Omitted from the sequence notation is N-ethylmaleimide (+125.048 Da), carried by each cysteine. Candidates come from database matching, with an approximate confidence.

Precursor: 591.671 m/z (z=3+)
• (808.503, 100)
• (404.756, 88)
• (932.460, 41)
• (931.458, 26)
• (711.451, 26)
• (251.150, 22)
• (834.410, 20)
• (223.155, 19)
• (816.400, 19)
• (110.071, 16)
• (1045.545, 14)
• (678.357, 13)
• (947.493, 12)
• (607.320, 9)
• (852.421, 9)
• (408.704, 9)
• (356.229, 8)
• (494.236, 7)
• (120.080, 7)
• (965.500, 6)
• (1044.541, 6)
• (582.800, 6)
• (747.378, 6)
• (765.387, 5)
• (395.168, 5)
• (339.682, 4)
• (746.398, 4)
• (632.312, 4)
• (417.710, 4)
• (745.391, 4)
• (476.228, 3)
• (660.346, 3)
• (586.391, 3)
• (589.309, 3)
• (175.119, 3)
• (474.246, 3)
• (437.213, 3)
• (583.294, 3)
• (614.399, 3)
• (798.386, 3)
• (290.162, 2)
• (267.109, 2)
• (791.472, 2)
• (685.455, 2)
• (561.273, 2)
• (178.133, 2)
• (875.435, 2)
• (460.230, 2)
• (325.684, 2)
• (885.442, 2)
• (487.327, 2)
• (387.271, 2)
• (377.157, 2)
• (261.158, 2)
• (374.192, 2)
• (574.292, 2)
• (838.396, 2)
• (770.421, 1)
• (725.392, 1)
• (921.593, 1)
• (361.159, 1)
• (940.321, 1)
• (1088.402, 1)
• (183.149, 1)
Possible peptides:
1. EHQVLASSLPPNILVR [confident]
Modified residues: none; Elemental formula: C79H133N23O23; Monoisotopic mass: 1771.9945 Da; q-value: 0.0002; Precursor neutral mass: 1771.991 Da
Assigned peaks:
• (808.503, 100) (y7)
• (404.756, 88) (y7++)
• (932.460, 41) (?)
• (931.458, 26) (?)
• (711.451, 26) (y6)
• (251.150, 22) (?)
• (834.410, 20) (b8-H2O)
• (223.155, 19) (?)
• (816.400, 19) (?)
• (110.071, 16) (imm H)
• (1045.545, 14) (?)
• (678.357, 13) (b6)
• (947.493, 12) (b9-H2O)
• (607.320, 9) (b5)
• (852.421, 9) (b8)
• (408.704, 9) (?)
• (356.229, 8) (y6++)
• (494.236, 7) (b4)
• (120.080, 7) (?)
• (965.500, 6) (b9)
• (1044.541, 6) (b10-H2O)
• (582.800, 6) (?)
• (747.378, 6) (b7-H2O)
• (765.387, 5) (b7)
• (395.168, 5) (b3)
• (339.682, 4) (b6++)
• (746.398, 4) (?)
• (632.312, 4) (?)
• (417.710, 4) (b8-H2O++)
• (745.391, 4) (?)
• (476.228, 3) (b4-H2O)
• (660.346, 3) (b6-H2O)
• (586.391, 3) (?)
• (589.309, 3) (b5-H2O)
• (175.119, 3) (y1)
• (474.246, 3) (b9-H2O++)
• (437.213, 3) (?)
• (583.294, 3) (?)
• (614.399, 3) (y5)
• (798.386, 3) (?)
• (290.162, 2) (?)
• (267.109, 2) (b2)
• (791.472, 2) (y7-NH3)
• (685.455, 2) (?)
• (561.273, 2) (?)
• (178.133, 2) (?)
• (875.435, 2) (?)
• (460.230, 2) (?)
• (325.684, 2) (?)
• (885.442, 2) (?)
• (487.327, 2) (?)
• (387.271, 2) (y3)
• (377.157, 2) (b3-H2O)
• (261.158, 2) (?)
• (374.192, 2) (b7-H2O++)
• (574.292, 2) (?)
• (838.396, 2) (?)
• (770.421, 1) (?)
• (725.392, 1) (?)
• (921.593, 1) (y8)
• (361.159, 1) (?)
• (940.321, 1) (?)
• (1088.402, 1) (?)
• (183.149, 1) (?)

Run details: Species listed for the study: Yarrowia lipolytica and Rhodotorula toruloides. Sample conditions: strain: IFO0880; material: cells; method: label-free data-dependent acquisition, Orbitrap Fusion Lumos. Proteins were subjected to digestion with trypsin. Fragmentation was done with HCD.